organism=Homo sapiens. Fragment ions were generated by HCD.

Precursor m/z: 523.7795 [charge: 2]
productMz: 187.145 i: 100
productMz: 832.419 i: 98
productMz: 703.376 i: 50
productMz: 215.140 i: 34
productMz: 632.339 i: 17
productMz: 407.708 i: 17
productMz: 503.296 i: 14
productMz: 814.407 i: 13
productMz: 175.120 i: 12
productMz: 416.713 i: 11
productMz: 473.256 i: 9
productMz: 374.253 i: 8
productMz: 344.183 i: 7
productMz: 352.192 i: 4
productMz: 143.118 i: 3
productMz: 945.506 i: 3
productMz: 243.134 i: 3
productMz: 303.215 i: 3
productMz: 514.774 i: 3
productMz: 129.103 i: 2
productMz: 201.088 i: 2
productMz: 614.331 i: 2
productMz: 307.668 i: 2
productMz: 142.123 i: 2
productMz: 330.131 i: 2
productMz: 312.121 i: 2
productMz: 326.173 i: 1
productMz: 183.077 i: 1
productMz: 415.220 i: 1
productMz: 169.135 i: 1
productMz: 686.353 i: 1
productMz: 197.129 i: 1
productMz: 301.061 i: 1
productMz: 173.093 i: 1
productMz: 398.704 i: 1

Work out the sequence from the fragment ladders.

At charge 2+, a precursor m/z of 523.7795 gives a neutral mass of 1045.544 Da.

From the C-terminus, the y series, with water plus one proton (19.018) as its origin:
y1 175.120: +156.102 = R
y2 303.215: +128.095 = K
y3 374.253: +71.038 = A
y4 503.296: +129.043 = E
y5 632.339: +129.043 = E
y6 703.376: +71.037 = A
y7 832.419: +129.043 = E
y8 945.506: +113.087 = L/I
From the final y ion to the whole peptide (MH+): 101.05 = T

From a start of one proton (1.007), the b ions read from the N-terminal end:
b2 215.140: +214.133 = a gap, perhaps L/I + T
b3 344.183: +129.043 = E
b4 415.220: +71.037 = A

The match is the peptide TLEAEEAKR. Its calculated mass is 1045.540 Da. These steps cannot tell L from I.

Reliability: almost certain, 99%
Marked peaks: y1 at 175.120, y2 at 303.215, y3 at 374.253, y4 at 503.296, y5 at 632.339, y6 at 703.376, y6++ at 352.192, y7 at 832.419, y7++ at 416.713, y8 at 945.506, y8++ at 473.256, b2 at 215.140, b3 at 344.183, b4 at 415.220, y5-H2O at 614.331, y5-H2O++ at 307.668, y6-NH3 at 686.353, y7-H2O at 814.407, y7-H2O++ at 407.708, b2-H2O at 197.129, b3-H2O at 326.173, a2 at 187.145, precursor-H2O++ at 514.774, int. EA-CO at 173.093, int. EA-H2O at 183.077, int. EA at 201.088, int. LE at 243.134, int. EAE-H2O at 312.121, int. EAE at 330.131